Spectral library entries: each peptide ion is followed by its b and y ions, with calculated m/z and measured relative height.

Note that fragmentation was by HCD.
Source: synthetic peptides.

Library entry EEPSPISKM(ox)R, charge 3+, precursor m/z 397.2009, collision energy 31
175.119 30 y1+
259.092 50 b2+
269.144 20 y4++
322.154 40 y2+
325.686 50 y5++
374.213 999 y6++
417.729 410 y7++
450.249 40 y3+
466.255 230 y8++
537.281 350 y4+
650.365 120 y5+
747.418 290 y6+
834.450 80 y7+

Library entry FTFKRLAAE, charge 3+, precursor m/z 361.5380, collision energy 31
148.060 689 y1+
219.098 210 y2+
249.123 310 b2+
340.698 70 b5++
344.211 160 y6++
397.240 40 b6++
417.745 220 y7++
432.758 110 b7++
468.277 360 b8++
559.320 140 y5+
680.388 20 b5+
687.415 999 y6+
834.483 60 y7+
864.509 20 b7+

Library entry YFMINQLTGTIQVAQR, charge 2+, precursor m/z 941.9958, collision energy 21
175.119 140 y1+
303.178 150 y2+
311.139 170 b2+
374.215 599 y3+
442.180 380 b3+
473.283 230 y4+
555.264 170 b4+
601.342 490 y5+
669.307 130 b5+
714.426 240 y6+
721.410 100 y13++
786.930 250 y14++
797.365 260 b6+
815.473 190 y7+
860.464 30 y15++
872.495 789 y8+
910.449 420 b7+
973.543 999 y9+
1011.497 260 b8+
1086.627 380 y10+
1169.566 80 b10+
1214.685 200 y11+
1282.650 70 b11+
1328.728 400 y12+
1410.709 30 b12+
1441.812 40 y13+
1509.777 130 b13+